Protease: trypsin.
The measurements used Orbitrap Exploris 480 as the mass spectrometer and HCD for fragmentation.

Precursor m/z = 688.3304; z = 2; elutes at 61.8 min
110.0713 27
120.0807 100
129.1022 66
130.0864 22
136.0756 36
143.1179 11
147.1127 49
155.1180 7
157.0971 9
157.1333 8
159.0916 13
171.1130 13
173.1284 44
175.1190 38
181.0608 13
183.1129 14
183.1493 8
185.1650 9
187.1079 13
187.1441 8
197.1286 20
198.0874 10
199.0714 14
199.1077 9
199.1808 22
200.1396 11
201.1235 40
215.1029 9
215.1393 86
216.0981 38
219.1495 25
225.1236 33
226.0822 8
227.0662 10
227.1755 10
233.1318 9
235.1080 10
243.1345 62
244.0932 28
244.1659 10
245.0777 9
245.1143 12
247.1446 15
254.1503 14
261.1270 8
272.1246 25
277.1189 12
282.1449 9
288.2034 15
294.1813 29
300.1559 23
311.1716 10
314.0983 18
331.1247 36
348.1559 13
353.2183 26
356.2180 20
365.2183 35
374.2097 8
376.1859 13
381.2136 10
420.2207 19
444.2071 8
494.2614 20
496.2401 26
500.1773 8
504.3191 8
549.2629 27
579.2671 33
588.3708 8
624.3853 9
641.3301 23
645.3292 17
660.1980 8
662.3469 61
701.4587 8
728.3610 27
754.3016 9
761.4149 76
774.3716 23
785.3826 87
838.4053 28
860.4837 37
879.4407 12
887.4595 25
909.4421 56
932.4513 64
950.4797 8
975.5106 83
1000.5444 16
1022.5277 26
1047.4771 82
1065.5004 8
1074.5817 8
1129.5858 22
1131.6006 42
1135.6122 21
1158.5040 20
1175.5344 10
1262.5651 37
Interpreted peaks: {"Imm-F": 120.0807, "y7": 785.3826, "y9": 1047.4771, "y1-H2O": 129.1022, "y8": 932.4513, "y1": 147.1127, "a2": 173.1284, "b2": 201.1235, "y11": 1262.5651, "int(SQD)": 331.1247, "y3": 365.2183, "y10-H2O²⁺": 579.2671, "y2": 294.1813, "y6": 728.3610, "y5": 641.3301, "y1-NH3": 130.0864, "y4": 494.2614, "y10-NH3": 1158.5040, "b2-H2O": 183.1129, "int(FEA)": 348.1559, "y10": 1175.5344, "b3-H2O": 311.1716, "b4": 444.2071}
Top candidate: ISQDFGSFEAFK
Assignment confidence: almost certain
Lower-ranked matches: -
Modifications: none; Precursor mass error: +0.5 ppm; Bonds covered: 11 of 11; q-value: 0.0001; Measured neutral mass: 1374.646 Da; Order not shown by the fragments: none